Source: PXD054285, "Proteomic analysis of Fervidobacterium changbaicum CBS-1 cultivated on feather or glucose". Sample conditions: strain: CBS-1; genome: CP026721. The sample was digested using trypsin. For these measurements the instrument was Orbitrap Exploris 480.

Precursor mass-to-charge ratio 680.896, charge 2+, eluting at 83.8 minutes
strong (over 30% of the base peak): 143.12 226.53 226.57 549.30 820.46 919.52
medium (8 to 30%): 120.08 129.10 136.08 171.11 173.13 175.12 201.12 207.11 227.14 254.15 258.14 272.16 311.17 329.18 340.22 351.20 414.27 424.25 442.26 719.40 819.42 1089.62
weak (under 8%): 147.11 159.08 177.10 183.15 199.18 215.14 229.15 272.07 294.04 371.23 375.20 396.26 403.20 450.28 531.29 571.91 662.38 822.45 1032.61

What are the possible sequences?
#1 GLTGLVTGIPTGFK - 99%

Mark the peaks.
120.08  Imm-F
129.10  y1-H2O
143.12  a2
147.11  y1
159.08  internal TG
171.11  b2
173.13  internal VT-CO
201.12  internal VT
215.14  internal LT
254.15  b3-H2O
258.14  internal VTG
272.16  b3
311.17  b4-H2O
329.18  b4
351.20  y3
371.23  internal TGLV
403.20  internal PTGF
414.27  a5
424.25  b5-H2O
442.26  b5
531.29  y5-H2O
549.30  y5
662.38  y6
719.40  y7
820.46  y8
919.52  y9
1032.61  y10
1089.62  y11